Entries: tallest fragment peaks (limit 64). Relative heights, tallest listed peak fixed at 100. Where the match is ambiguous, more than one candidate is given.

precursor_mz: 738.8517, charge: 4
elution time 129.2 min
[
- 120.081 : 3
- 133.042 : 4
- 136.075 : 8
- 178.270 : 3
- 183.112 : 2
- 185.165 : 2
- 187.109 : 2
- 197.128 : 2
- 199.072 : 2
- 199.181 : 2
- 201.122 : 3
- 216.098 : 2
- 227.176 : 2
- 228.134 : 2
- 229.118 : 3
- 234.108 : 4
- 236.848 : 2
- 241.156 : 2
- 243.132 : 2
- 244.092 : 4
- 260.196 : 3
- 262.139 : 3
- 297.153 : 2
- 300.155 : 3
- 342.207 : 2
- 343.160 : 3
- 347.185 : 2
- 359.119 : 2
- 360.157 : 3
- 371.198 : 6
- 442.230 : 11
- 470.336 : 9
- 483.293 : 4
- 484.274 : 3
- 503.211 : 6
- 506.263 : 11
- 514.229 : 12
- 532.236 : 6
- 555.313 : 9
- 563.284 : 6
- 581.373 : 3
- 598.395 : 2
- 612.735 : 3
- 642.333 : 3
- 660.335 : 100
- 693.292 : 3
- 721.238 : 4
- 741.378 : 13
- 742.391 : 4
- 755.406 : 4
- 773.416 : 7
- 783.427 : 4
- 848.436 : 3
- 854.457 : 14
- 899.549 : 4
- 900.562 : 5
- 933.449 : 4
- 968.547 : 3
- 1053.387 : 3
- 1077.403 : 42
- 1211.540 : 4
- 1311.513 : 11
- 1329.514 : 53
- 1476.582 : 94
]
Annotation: {"262.139": "y2+", "506.263": "y4+", "563.284": "y5+", "660.335": "y6+", "773.416": "y7+", "933.449": "y8+", "1211.540": "y10+", "371.198": "b4+", "442.230": "b5+", "555.313": "b6+", "741.378": "b8+", "854.457": "b9+", "642.333": "y6-H2O+", "755.406": "y7-H2O+", "300.155": "int AVE", "359.119": "int NED", "360.157": "int PFD", "514.229": "int PGPFD", "120.081": "imm. F", "133.042": "imm. C(cam)", "136.075": "imm. Y"}
Rank 1: AAVEAIADLIDSSELNEDYC[+57.0215]IPGPFDK - 0.90
Precursor mass error: +1.0 ppm | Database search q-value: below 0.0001 | Precursor neutral mass: 2951.378 Da

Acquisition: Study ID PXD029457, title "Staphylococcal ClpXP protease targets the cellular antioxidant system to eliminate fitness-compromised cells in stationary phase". The sample was prepared from Staphylococcus aureus. Enzymatic digestion was performed using trypsin. Instrument for these spectra: Orbitrap Fusion Lumos.